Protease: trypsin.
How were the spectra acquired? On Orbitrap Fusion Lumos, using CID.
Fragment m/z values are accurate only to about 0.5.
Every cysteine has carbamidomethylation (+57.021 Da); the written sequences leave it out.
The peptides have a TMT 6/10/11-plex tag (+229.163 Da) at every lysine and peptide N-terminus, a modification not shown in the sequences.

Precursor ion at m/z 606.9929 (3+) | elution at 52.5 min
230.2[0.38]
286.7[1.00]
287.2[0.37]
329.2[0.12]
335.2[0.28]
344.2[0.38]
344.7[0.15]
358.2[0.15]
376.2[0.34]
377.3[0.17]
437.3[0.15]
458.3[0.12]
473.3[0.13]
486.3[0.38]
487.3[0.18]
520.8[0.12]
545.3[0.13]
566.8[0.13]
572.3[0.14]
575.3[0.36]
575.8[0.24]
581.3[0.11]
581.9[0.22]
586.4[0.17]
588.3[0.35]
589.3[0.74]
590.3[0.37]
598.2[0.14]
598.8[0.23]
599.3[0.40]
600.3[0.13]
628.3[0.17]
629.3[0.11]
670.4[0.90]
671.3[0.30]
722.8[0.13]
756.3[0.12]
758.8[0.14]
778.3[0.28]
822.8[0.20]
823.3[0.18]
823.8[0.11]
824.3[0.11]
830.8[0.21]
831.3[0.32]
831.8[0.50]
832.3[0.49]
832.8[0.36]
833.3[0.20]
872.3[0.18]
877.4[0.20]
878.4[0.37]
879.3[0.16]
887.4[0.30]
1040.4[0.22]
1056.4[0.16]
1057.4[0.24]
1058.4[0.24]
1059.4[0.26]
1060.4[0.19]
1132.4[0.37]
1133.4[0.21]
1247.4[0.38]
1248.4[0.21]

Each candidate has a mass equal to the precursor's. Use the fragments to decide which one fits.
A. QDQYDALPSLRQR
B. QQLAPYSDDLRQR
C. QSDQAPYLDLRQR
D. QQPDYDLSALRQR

Candidate B, QQLAPYSDDLRQR. b and y ions that find a matching peak: 10 for A, 13 for B, 11 for C and 8 for D.

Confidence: 0.99
Ions assigned: 230.2 (y3(2+)); 572.3 (y4); 286.7 (y4(2+)); 344.2 (y5(2+)); 575.3 (y9(2+)); 358.2 (b1); 486.3 (b2); 599.3 (b3); 670.4 (b4); 1132.4 (b8); 1247.4 (b9); 758.8 (b11(2+)); 822.8 (b12(2+)); 581.3 (b3-18); 458.3 (a2); 600.3 (b3+i); 671.3 (b4+i); 1133.4 (b8+i); 1248.4 (b9+i)